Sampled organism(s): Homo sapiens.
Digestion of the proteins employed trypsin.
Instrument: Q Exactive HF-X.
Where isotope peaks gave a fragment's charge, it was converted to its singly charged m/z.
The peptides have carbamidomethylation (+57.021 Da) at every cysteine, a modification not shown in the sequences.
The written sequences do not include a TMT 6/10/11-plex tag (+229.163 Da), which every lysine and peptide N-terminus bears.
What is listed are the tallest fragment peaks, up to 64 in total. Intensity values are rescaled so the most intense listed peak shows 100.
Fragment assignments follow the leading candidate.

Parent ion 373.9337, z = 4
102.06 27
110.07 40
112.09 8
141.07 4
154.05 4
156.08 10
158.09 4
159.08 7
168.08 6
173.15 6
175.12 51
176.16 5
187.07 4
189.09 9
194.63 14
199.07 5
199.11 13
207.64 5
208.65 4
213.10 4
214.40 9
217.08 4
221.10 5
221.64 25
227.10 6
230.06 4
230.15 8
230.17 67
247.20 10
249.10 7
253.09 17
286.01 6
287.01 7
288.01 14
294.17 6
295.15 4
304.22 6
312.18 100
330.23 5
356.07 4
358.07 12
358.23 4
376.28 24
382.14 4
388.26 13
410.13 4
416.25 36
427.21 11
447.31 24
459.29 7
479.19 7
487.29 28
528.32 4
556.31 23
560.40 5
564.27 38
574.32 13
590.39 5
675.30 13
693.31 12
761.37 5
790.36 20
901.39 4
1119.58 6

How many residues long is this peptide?
It contains 10 residues.

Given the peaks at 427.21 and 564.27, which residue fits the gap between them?
The spacing comes out at 137.06. That corresponds to histidine (H), residue mass 137.06.

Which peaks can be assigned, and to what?
175.12: y1+, 312.18: y2+, 427.21: y3+, 564.27: y4+, 693.31: y5+, 790.36: y6+, 416.25: b1+, 487.29: b2+, 574.32: b3+, 158.09: y1-NH3+, 294.17: y2-H2O+, 295.15: y2-NH3+, 675.30: y5-H2O+, 901.39: y7-H2O+, 556.31: b3-H2O+, 388.26: a1+, 459.29: a2+, 141.07: internal-AS-H2O, 159.08: internal-AS, 189.09: internal-SE-CO, 199.07: internal-SE-H2O, 199.11: internal-EP-CO, 217.08: internal-SE, 227.10: internal-EP, 253.09: internal-HD, 382.14: internal-EHD, 479.19: internal-PEHD, 102.06: imm. E, 110.07: imm. H, 112.09: imm. R-NH3, 230.17: cleaved tag

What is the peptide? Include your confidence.
1. WASEPEHDHR, 0.99